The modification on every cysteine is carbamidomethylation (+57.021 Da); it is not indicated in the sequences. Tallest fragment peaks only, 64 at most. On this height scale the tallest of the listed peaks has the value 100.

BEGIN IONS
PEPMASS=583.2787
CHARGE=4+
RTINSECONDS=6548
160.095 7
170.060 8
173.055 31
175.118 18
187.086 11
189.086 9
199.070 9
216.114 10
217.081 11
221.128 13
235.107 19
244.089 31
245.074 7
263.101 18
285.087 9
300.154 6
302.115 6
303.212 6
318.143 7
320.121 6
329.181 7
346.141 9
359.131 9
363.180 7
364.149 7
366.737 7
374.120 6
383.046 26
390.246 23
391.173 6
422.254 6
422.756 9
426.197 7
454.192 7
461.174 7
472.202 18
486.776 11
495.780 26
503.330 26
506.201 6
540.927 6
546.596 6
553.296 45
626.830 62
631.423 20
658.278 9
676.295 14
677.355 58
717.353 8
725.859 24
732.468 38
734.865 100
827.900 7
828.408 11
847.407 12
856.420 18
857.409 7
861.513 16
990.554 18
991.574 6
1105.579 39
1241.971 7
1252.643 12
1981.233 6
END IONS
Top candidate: N(deam)GALDFGWDTFDEETKLSKR
Assignment confidence: 98%
Elemental formula: C103H152N26O36 | Calculated monoisotopic mass: 2329.0863 Da | Matched intensity: 83% | Bonds covered: 17 of 19 | Measured neutral mass: 2329.086 Da | Order taken from the database: N1-G2, L4-D5
Identified fragments: b2 173.06, y1 175.12, int. DT-CO 189.09, int. DT-H2O 199.07, int. DT 217.08, int. DF-CO 235.11, b3 244.09, int. DE 245.07, int. DF 263.10, int. ALD 300.15, int. WD 302.12, y2 303.21, int. DFG 320.12, int. DTF-H2O 346.14, int. GWD 359.13, int. DTF 364.15, y6 2+ 366.74, int. DEE 374.12, y3 390.25, int. FGW 391.17, y7-H2O 2+ 422.25, b5-H2O 454.19, b5 472.20, y8-H2O 2+ 486.78, y8 2+ 495.78, y4 503.33, int. DFGW 506.20, y9 2+ 553.30, y10 2+ 626.83, y5 631.42, b7-H2O 658.28, b7 676.30, y11 2+ 677.36, y12-H2O 2+ 725.86, y6 732.47, y12 2+ 734.87, y13 2+ 827.90, y13 2+ isotope 828.41, y14-H2O 2+ 847.41, y14 2+ 856.42, y7 861.51, y8 990.55, y9 1105.58, y10 1252.64

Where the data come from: Recorded for this sample: organism: bacterioplankton community (unclassified bacteria); material: seawater, 0.2-3 µm filter fraction (free-living bacteria); setting: coastal North Sea, 1 m depth, spring phytoplankton bloom; time: sampling day 7; time of day: 9 pm (late); fraction: gel slice 19. Enzyme used for proteolysis: trypsin. Data were collected with HCD fragmentation on Q Exactive.